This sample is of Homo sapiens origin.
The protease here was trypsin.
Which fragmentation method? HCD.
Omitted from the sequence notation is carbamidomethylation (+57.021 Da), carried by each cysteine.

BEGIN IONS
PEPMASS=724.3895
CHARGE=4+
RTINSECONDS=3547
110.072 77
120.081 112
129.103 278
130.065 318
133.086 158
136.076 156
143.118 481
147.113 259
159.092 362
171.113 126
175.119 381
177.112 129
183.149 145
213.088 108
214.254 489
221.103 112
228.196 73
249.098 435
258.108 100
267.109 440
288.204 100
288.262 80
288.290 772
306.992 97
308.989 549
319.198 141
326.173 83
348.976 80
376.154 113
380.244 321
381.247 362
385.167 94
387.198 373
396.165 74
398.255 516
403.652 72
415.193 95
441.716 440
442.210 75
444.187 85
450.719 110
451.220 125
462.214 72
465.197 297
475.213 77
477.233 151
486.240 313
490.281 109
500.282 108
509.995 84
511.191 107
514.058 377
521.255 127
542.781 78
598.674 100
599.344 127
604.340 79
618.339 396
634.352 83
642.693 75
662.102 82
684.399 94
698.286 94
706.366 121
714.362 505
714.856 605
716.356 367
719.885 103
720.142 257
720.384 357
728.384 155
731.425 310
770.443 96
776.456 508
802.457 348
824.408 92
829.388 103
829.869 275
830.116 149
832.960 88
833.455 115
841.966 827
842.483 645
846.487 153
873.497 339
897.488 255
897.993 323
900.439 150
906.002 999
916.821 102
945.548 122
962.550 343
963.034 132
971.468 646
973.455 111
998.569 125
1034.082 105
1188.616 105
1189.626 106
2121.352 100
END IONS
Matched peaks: 906.002: y16++ | 841.966: y15++ | 971.468: b8+ | 776.456: y14++ | 441.716: b7-H2O++ | 159.092: imm(W) | 962.550: y17++ | 897.993: y16-NH3++ iso1 | 486.240: b8++ | 129.103: y1-H2O+ | 147.113: y1+ | 720.142: p-NH3++++ | 897.488: y16-NH3++ | 477.233: b8-H2O++ | 900.439: b7+ | 451.220: b7++ iso1 | 833.455: y15-NH3++ | 450.719: b7++ | 829.388: b6+ | 719.885: p-H2O++++ | 916.821: b24+++ | 258.108: internal AEG | 770.443: y7+ | 415.193: b6++ | 684.399: y12++ | 832.960: y15-H2O++ | 444.187: internal QEW | 604.340: y16+++ | 542.781: b9++ | 110.072: imm(H) | 442.210: b7-NH3++
ID: QRQEWTAAIQMAIRLQAEGKTSLHK 0.90
Elemental formula: C125H208N40O37S | Mass error: -1.9 ppm | Intensity explained: 34% | Cleavages seen: 9 of 24 | From protein: Differentially expressed in FDCP 6 homolog (DEF6, Q9H4E7) | Species: Homo sapiens | Precursor neutral mass: 2893.529 Da | Stretches of unproven order: Q1-T6, A12-I13, R14-E18, G19-H24